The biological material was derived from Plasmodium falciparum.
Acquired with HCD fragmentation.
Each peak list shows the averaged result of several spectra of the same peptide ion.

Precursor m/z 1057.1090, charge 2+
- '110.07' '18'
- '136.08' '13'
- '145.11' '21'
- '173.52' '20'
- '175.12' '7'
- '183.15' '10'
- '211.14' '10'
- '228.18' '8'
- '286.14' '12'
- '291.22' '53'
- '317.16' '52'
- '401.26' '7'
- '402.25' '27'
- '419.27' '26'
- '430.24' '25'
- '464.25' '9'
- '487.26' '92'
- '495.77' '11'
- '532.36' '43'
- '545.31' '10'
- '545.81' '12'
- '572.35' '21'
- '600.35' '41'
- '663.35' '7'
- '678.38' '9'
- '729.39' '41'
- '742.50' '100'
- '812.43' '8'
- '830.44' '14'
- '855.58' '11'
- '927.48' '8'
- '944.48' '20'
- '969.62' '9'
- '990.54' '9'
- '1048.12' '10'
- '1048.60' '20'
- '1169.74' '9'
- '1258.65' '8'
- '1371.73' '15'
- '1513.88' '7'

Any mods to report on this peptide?
Reportable modification: yes; an iTRAQ 4-plex tag on the N-terminus and an iTRAQ 4-plex tag on K17.

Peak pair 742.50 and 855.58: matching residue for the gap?
The observed gap, 113.08, agrees with the residue mass of leucine or isoleucine (L/I), 113.08.

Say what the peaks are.
y1 291.22 | y2 419.27 | y3 532.36 | y5 742.50 | y6 855.58 | y7 969.62 | y9 1169.74 | y12 1513.88 | b2 317.16 | b3 430.24 | b4 487.26 | b5 600.35 | b6 729.39 | b7 830.44 | b8 944.48 | b11 1258.65 | b12 1371.73 | y2-H2O 401.26 | b7-H2O 812.43 | a3 402.25 | a5 572.35 | p-H2O²⁺ 1048.12 | p-NH3²⁺ 1048.60 | LP-CO internal 183.15 | LP internal 211.14 | DLG internal 286.14 | whole tag 145.11

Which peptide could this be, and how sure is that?
[+144.1021]-GDLGIETNLSNLPILQK[+144.1021] (confidence 0.99)

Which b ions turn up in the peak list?
b2, b3, b4, b5, b6, b7, b8, b11 and b12.

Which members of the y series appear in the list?
y1, y2, y3, y5, y6, y7, y9 and y12.